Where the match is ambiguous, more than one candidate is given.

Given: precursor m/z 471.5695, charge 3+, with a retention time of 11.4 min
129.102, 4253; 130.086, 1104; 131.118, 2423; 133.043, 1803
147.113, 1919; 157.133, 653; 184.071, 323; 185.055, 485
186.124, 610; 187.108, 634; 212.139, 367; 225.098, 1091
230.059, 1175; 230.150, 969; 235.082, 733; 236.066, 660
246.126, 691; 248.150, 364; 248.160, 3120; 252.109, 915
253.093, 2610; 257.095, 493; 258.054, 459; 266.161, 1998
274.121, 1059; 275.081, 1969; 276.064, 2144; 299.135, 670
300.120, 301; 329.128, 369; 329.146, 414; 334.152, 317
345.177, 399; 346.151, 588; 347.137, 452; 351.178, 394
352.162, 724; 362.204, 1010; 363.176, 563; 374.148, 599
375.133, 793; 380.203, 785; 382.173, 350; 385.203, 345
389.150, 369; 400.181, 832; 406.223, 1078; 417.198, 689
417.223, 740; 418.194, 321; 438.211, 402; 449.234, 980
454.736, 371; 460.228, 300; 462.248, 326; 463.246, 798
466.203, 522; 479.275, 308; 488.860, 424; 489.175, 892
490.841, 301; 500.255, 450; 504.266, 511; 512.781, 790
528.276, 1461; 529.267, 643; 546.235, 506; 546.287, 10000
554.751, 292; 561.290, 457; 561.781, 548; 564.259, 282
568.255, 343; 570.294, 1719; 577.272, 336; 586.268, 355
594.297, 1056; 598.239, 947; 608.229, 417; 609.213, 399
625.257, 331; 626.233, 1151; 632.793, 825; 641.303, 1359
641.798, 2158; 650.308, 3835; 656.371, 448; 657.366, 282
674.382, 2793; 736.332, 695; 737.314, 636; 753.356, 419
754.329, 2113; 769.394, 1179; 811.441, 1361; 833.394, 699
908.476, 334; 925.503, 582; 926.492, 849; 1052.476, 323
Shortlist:
1) IC[+57.0215]N[+0.9840]VNHKPSNTK | 0.99
Mods: carbamidomethylation on C2 and deamidation on N3 | Monoisotopic mass: 1411.6878 Da | Mass error: -0.8 ppm | Backbone bonds with an ion: 11 of 11 | Observed mass: 1411.687 Da | Order not fixed by the main ion series: none
Annotation: y1-H2O 129.10, y1-NH3 130.09, imm C(cam) 133.04, y1 147.11, y2-H2O 230.15, a2 246.13, y2 248.16, int NH 252.11, int HK 266.16, b2 274.12, int C[+57.0215]N[+0.9840] 276.06, int PSN 299.14, int N[+0.9840]VN 329.15, y3-NH3 345.18, int VNH 351.18, y3 362.20, int C[+57.0215]N[+0.9840]V 375.13, int NHK 380.20, b3 389.15, int PSNT 400.18, y7²⁺ 406.22, y4 449.23, y8-NH3²⁺ 454.74, y8²⁺ 463.25, int N[+0.9840]VNH 466.20, int VNHK 479.28, int C[+57.0215]N[+0.9840]VN 489.18, y9-NH3²⁺ 504.27, y9²⁺ 512.78, y5-H2O 528.28, y5-NH3 529.27, y5 546.29, y10-H2O²⁺ 561.29, y10-NH3²⁺ 561.78, y10²⁺ 570.29, y11-H2O²⁺ 641.30, y11-NH3²⁺ 641.80, y11²⁺ 650.31, y6-H2O 656.37, y6 674.38, y7 811.44

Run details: This sample is of Homo sapiens origin. Sample conditions: clinical group: histologically normal; time: fetal; material: gut; extract: basic reversed-phase peptide fractionation; method: basic reversed-phase fractionation, LTQ Orbitrap Elite; fraction: 22. The technique used to fragment the peptides was HCD.